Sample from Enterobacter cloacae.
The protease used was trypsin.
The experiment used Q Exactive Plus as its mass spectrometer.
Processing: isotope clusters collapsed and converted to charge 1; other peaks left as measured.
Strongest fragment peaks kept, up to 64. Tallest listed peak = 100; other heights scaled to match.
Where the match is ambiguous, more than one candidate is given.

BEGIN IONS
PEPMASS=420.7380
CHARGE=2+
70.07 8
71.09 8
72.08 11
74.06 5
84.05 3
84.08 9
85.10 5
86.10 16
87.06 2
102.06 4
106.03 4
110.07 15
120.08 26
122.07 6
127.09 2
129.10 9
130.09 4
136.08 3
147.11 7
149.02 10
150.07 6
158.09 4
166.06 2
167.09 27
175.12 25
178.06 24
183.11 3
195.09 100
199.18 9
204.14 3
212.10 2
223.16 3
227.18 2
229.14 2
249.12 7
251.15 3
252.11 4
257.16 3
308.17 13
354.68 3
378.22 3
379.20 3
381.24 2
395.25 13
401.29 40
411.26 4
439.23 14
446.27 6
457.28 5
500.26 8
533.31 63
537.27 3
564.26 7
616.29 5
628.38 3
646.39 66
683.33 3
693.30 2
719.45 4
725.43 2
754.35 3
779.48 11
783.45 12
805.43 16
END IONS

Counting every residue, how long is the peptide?
8 residues long.

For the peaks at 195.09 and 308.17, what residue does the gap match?
The match is leucine or isoleucine (L/I): gap 113.08, residue mass 113.08.

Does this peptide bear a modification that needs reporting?
Modifications to report: none.

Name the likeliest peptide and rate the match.
* GHISTAVR (0.98)

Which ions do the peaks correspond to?
72.08 = V immonium, 74.06 = T immonium, 86.10 = L/I immonium, 110.07 = H immonium, 158.09 = y1-NH3, 167.09 = a2, 175.12 = y1, 195.09 = b2, 223.16 = internal-HI-CO, 251.15 = internal-HI, 257.16 = y2-NH3, 308.17 = b3, 446.27 = y4, 533.31 = y5, 628.38 = y6-H2O, 646.39 = y6, 783.45 = y7

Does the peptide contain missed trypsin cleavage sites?
None were missed.

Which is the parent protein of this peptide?
Acetylornithine deacetylase (argE, A0ABD0BNF1), residues 181 to 188.

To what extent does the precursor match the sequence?
Using the theoretical m/z of 420.7380, one obtains an error of +0.1 ppm.

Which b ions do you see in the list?
b2 and b3.